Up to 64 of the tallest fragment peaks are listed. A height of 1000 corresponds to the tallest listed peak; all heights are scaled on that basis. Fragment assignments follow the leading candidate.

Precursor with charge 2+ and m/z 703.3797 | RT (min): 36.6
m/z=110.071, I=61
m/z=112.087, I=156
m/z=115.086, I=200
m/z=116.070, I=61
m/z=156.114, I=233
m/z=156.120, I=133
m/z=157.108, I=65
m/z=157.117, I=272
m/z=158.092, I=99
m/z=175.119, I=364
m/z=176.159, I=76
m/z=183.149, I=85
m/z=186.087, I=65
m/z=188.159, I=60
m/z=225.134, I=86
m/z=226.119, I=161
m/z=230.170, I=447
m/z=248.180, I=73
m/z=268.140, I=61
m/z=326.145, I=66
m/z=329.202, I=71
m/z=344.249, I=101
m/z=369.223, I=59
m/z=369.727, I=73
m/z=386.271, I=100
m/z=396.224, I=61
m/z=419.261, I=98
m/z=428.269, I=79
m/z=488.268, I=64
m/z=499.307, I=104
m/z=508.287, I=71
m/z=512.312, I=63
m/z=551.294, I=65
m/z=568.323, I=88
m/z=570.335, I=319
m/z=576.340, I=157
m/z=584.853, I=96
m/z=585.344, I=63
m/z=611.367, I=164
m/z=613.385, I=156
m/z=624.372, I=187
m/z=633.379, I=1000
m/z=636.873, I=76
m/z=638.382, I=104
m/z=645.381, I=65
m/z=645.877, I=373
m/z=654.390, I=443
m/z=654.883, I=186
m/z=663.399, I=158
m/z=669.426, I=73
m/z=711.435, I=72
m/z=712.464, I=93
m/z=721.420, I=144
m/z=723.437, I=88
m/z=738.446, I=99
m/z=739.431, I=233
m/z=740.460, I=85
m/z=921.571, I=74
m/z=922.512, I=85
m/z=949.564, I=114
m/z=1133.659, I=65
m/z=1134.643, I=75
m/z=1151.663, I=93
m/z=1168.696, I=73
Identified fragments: 175.12 y1 +R, 570.34 y6, 428.27 b2 +[+229.1629]-TP, 499.31 b3 +A, 157.11 y1-H2O, 158.09 y1-NH3, 638.38 b4-NH3, 738.45 b5-H3PO4, 369.73 b5-H3PO4^2, 1133.66 b10-H3PO4, 654.39 precursor-H3PO4^2, 112.09 imm. R-NH3, 230.17 cleaved tag
What it could be:
  [+229.1629]-TPART[+79.9663]AGAPVR, probability 0.90
Mods: a TMT 6/10/11-plex tag on the N-terminus and phosphorylation on T5 | Monoisotopic mass: 1404.7442 Da | Matched intensity: 27% | Bond coverage: 4 of 10 | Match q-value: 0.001 | Species: Homo sapiens | Order not fixed by the main ion series: T1-P2, R4-T5, A6-V10

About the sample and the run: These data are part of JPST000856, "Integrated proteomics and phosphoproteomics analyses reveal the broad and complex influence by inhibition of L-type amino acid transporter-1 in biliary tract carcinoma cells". The specimen is from Homo sapiens. Conditions of this sample: strain: KKU-100; material: biliary tract cancer cells; extract: IMAC phosphopeptide enrichment. Enzyme: trypsin. Run on Q Exactive.